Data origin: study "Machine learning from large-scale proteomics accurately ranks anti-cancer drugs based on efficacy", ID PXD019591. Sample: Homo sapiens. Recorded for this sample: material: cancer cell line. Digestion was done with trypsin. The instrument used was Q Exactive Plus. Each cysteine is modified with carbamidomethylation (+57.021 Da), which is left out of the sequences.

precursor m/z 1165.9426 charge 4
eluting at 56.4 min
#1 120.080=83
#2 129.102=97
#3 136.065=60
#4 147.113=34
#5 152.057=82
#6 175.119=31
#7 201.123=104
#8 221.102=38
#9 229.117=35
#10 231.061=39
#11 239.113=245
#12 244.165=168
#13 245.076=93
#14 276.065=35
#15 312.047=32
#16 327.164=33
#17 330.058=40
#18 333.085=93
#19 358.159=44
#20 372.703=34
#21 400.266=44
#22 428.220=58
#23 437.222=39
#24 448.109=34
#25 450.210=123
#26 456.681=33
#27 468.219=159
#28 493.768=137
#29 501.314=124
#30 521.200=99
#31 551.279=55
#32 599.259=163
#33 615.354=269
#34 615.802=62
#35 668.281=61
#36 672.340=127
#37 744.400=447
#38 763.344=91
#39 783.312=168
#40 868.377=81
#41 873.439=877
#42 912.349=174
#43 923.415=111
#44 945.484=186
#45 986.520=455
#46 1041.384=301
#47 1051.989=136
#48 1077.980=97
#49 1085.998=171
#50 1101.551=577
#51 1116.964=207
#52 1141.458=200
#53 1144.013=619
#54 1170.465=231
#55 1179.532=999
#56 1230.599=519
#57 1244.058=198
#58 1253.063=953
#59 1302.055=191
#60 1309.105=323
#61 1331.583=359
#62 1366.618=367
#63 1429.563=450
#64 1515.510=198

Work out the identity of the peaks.
Imm-F at 120.080; y1-H2O at 129.102; y1 at 147.113; DL-CO internal at 201.123; b2-H2O at 221.102; DL internal at 229.117; DD internal at 231.061; b2 at 239.113; y2 at 244.165; DE internal at 245.076; CD internal at 276.065; DGC internal at 333.085; EDI internal at 358.159; y6^2 at 372.703; y3 at 400.266; y7-H2O^2 at 428.220; y7^2 at 437.222; DDGC internal at 448.109; b4-H2O at 450.210; b8-H3PO4^2 at 456.681; b4 at 468.219; y8^2 at 493.768; y4 at 501.314; b9-H3PO4^2 at 521.200; y9^2 at 551.279; b5 at 599.259; y5 at 615.354; y10^2 at 615.802; b6-H3PO4 at 668.281; y11^2 at 672.340; y6 at 744.400; b7-H3PO4 at 783.312; y21^3 at 868.377; y7 at 873.439; b8-H3PO4 at 912.349; y15^2 at 923.415; y8 at 986.520; b9-H3PO4 at 1041.384; y17^2 at 1051.989; y9 at 1101.551; parent-H3PO4^4 at 1141.458; y19-H3PO4^2 at 1144.013; y20-H3PO4^2 at 1179.532; y10 at 1230.599; y21-H3PO4^2 at 1253.063; y21^2 at 1302.055; b13-H3PO4 at 1515.510

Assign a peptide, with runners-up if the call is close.
HTTQMS[Phospho]DEEEDDDGCDLFADS[Phospho]EKEEEDIEDIEENTRPK
Confidence: 0.99

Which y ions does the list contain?
y1, y2, y3, y4, y5, y6, y7, y8, y9, y10, y11, y15, y17 and y21.

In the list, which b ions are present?
b2, b4 and b5.